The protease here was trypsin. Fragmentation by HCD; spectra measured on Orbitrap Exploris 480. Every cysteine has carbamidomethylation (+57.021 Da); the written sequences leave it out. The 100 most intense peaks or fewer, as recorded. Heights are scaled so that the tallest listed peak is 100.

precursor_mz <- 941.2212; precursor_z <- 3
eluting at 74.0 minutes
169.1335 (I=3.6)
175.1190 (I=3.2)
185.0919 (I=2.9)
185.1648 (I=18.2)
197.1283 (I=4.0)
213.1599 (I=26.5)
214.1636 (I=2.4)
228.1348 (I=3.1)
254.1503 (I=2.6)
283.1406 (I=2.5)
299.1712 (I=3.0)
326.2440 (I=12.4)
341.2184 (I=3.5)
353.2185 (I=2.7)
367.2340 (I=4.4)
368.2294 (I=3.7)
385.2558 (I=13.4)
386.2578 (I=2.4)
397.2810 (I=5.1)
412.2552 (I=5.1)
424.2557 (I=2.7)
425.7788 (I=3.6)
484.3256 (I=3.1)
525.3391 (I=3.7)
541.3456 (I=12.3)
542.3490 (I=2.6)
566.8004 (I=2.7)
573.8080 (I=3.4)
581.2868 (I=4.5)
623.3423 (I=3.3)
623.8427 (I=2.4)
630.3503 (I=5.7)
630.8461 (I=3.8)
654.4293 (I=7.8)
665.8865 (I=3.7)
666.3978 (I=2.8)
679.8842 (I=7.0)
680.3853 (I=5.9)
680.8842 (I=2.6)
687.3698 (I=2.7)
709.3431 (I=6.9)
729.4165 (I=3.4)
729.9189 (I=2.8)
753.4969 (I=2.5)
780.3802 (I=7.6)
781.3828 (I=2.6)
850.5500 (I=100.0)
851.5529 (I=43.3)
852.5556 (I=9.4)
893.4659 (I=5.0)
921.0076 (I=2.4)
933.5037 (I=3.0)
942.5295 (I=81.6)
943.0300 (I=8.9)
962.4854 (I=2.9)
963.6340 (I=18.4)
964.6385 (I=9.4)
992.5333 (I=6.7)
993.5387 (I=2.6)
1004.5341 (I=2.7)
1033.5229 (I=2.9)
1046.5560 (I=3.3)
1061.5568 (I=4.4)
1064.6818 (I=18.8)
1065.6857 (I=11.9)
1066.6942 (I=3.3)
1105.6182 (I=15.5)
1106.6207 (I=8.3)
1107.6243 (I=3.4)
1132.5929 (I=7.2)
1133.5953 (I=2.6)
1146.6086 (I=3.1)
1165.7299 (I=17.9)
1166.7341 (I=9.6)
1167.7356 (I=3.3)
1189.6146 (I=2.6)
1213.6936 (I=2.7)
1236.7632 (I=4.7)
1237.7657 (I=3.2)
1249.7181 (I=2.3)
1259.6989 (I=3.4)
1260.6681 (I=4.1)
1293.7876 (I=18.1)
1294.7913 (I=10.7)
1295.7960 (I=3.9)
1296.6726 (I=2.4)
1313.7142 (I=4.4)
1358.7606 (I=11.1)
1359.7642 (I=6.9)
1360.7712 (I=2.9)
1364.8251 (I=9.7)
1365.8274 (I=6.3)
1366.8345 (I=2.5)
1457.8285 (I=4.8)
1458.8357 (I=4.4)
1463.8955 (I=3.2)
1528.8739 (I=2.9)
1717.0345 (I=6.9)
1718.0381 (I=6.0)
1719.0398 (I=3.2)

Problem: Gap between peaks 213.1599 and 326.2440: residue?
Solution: Spacing 113.0841 -> leucine or isoleucine (L/I), residue mass 113.0841.

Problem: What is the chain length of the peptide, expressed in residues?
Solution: The peptide has 30 residues.

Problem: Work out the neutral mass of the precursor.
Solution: Applying (m/z − 1.00728) × 3 yields 2820.642 Da.

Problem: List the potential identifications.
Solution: VIIAGAGMAAHLPGVVAGATTLPVIGVPIR (prob. 99%)

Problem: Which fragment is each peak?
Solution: 175.1190 y1+, 385.2558 y3+, 484.3256 y4+, 541.3456 y5+, 654.4293 y6+, 753.4969 y7+, 850.5500 y8+, 425.7788 y8++, 963.6340 y9+, 1064.6818 y10+, 1165.7299 y11+, 1236.7632 y12+, 1293.7876 y13+, 1364.8251 y14+, 1463.8955 y15+, 1717.0345 y18+, 213.1599 b2+, 326.2440 b3+, 397.2810 b4+, 525.3391 b6+, 992.5333 b11+, 1105.6182 b12+, 1259.6989 b14+, 630.3503 b14++, 1358.7606 b15+, 679.8842 b15++, 1457.8285 b16+, 729.4165 b16++, 1528.8739 b17+, 368.2294 y3-NH3+, 921.0076 b21-H2O++, 185.1648 a2+, 169.1335 internal PV-CO, 197.1283 internal PV, 228.1348 internal VAG, 254.1503 internal PGV, 299.1712 internal VAGA, 353.2185 internal PGVV, 367.2340 internal LPGV, 424.2557 internal PGVVA, 214.1636 b2+ isotope, 386.2578 y3+ isotope, 542.3490 y5+ isotope, 630.8461 b14++ isotope, 680.3853 b15++ isotope, 680.8842 b15++ 2nd isotope, 729.9189 b16++ isotope, 851.5529 y8+ isotope, 852.5556 y8+ 2nd isotope, 964.6385 y9+ isotope, 993.5387 b11+ isotope, 1065.6857 y10+ isotope, 1066.6942 y10+ 2nd isotope, 1106.6207 b12+ isotope, 1107.6243 b12+ 2nd isotope, 1166.7341 y11+ isotope, 1167.7356 y11+ 2nd isotope, 1237.7657 y12+ isotope, 1294.7913 y13+ isotope, 1295.7960 y13+ 2nd isotope, 1359.7642 b15+ isotope, 1360.7712 b15+ 2nd isotope, 1365.8274 y14+ isotope, 1366.8345 y14+ 2nd isotope, 1458.8357 b16+ isotope, 1718.0381 y18+ isotope, 1719.0398 y18+ 2nd isotope

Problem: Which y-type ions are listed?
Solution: y1, y3, y4, y5, y6, y7, y8, y9, y10, y11, y12, y13, y14, y15 and y18.

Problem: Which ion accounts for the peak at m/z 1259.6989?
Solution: The peak at m/z 1259.6989 belongs to b14+, i.e. the first 14 residues (VIIAGAGMAAHLPG), charge 1+.

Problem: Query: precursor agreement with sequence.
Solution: The theoretical m/z is 941.2210, which gives an error of +0.2 ppm.